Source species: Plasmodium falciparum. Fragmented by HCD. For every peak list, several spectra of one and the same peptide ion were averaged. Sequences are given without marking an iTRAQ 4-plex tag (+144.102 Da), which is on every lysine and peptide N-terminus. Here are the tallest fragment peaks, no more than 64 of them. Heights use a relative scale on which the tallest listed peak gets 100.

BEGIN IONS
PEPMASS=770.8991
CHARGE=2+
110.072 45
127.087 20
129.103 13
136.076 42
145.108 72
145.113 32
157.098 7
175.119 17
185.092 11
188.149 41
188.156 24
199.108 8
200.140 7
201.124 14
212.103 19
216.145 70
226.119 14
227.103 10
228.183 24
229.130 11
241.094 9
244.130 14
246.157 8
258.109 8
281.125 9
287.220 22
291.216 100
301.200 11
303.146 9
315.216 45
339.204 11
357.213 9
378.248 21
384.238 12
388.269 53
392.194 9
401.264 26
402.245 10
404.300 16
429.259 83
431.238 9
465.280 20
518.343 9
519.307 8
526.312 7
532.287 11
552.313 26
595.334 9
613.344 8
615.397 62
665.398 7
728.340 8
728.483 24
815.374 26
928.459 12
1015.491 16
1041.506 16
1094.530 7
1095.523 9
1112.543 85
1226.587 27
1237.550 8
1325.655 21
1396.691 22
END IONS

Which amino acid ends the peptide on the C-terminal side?
A, that is, alanine.

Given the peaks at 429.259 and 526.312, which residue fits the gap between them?
For a gap of 97.053, the match is proline (P), with residue mass 97.053.

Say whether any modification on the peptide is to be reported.
Negative.

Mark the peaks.
246.157 y2
728.340 y6
815.374 y7
928.459 y8
1015.491 y9
1112.543 y10
1226.587 y11
1325.655 y12
216.145 b1
315.216 b2
429.259 b3
526.312 b4
613.344 b5
229.130 y2-NH3
392.194 y3-NH3
1094.530 y10-H2O
1095.523 y10-NH3
595.334 b5-H2O
188.149 a1
287.220 a2
401.264 a3
157.098 internal-PS-CO
185.092 internal-PS
201.124 internal-SI
212.103 internal-NP
136.076 immonium Y
145.108 intact tag

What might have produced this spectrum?
AVNPSISSTMYRA 0.99

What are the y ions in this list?
y2, y6, y7, y8, y9, y10, y11 and y12.

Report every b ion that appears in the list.
b1, b2, b3, b4 and b5.

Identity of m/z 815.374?
The peak at m/z 815.374 comes from y7, that is, the last 7 residues (SSTMYRA), charge 1+.